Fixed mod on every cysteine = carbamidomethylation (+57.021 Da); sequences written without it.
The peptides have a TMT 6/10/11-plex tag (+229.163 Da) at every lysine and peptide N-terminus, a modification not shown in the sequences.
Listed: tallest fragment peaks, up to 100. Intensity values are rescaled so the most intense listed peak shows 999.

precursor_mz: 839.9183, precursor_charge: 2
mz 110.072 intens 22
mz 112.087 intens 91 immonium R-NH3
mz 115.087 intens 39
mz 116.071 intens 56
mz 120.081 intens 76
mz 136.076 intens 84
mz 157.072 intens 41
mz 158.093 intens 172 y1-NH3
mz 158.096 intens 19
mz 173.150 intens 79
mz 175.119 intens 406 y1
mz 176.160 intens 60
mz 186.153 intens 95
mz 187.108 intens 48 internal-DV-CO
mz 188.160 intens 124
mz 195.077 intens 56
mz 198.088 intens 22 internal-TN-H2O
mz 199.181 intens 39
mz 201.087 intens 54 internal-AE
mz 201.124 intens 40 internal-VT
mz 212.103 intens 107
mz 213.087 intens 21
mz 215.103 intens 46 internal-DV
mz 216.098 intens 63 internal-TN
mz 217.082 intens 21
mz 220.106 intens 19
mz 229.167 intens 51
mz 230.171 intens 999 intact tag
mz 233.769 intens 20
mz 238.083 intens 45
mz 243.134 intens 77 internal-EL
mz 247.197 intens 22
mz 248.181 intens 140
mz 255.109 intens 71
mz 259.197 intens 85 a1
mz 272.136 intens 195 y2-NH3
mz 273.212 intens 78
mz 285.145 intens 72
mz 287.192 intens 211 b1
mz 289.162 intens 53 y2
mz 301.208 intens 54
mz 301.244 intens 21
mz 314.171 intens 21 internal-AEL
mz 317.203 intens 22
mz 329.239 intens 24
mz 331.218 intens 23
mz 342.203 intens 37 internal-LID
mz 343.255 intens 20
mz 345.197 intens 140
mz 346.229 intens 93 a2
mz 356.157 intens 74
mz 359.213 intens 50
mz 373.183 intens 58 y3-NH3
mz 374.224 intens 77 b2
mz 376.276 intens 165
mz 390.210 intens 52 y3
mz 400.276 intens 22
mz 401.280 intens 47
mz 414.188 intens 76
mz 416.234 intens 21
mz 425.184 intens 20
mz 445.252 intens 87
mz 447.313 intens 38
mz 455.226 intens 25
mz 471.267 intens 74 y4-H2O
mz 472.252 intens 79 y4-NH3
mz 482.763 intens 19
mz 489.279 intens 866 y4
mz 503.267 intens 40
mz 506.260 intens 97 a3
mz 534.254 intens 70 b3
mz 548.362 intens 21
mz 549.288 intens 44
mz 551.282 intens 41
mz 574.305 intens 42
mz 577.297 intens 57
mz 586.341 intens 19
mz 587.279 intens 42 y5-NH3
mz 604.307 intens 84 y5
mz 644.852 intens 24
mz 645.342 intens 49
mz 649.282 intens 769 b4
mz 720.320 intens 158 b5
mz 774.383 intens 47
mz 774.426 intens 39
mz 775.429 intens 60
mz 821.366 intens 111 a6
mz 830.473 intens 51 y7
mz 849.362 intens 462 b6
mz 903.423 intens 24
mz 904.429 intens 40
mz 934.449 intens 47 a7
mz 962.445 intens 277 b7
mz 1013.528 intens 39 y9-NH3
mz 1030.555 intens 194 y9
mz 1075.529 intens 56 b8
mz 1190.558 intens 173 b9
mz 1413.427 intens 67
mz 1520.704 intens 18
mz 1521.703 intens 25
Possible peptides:
* GSCDAELIDVTNR (99%)
Formula: C65[13C]4H116N19[15N]O26S; Mass error: +1.5 ppm; Explained intensity: 68%; Cleavages seen: 12 of 12; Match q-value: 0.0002; Precursor neutral mass: 1677.822 Da; Stretches of unproven order: none

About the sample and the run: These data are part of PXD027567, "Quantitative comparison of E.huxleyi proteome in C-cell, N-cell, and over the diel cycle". Taxon: Emiliania huxleyi. The peptides come from proteins digested with trypsin. Spectra were acquired by HCD fragmentation; the instrument was Q Exactive HF.